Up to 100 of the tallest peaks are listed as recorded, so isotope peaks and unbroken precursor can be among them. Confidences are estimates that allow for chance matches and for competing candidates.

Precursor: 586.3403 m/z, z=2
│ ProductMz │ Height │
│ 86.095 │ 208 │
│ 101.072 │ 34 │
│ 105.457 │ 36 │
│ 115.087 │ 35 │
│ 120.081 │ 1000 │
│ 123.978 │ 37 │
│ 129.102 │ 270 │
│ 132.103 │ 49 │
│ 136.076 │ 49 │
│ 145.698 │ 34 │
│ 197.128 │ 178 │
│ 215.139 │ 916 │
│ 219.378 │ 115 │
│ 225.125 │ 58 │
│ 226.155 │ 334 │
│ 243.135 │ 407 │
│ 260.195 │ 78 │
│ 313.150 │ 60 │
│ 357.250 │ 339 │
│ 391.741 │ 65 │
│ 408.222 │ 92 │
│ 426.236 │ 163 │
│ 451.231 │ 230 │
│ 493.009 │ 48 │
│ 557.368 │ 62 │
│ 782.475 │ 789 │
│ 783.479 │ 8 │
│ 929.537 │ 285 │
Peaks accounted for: 120.081 is imm F; 215.139 is a2; 782.475 is y7; 243.135 is b2; 357.250 is y3; 226.155 is int. PK; 929.537 is y8; 86.095 is imm L/I; 426.236 is int. PQSL; 260.195 is y2; 391.741 is y7++; 557.368 is y5; 313.150 is int. PQS; 225.125 is b2-H2O; 132.103 is y1; 101.072 is imm Q; 783.479 is y7 isotope
Proposed peptides:
1. EIFPQSLPKL: 0.99
Chemical formula: C56H90N12O15; Calculated mass: 1170.6649 Da; Share of listed intensity explained: 81%; Taxon: Homo sapiens; Measured neutral mass: 1170.666 Da; Residues the ladder does not order: E1-I2, P4-Q5, S6-L7

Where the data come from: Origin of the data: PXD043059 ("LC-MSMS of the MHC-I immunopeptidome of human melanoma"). Sample species: Homo sapiens. Sample details: extract: MHC class I immunoprecipitated peptides. No digest: the peptides were measured without adding a protease. The spectra were recorded on orbitrap.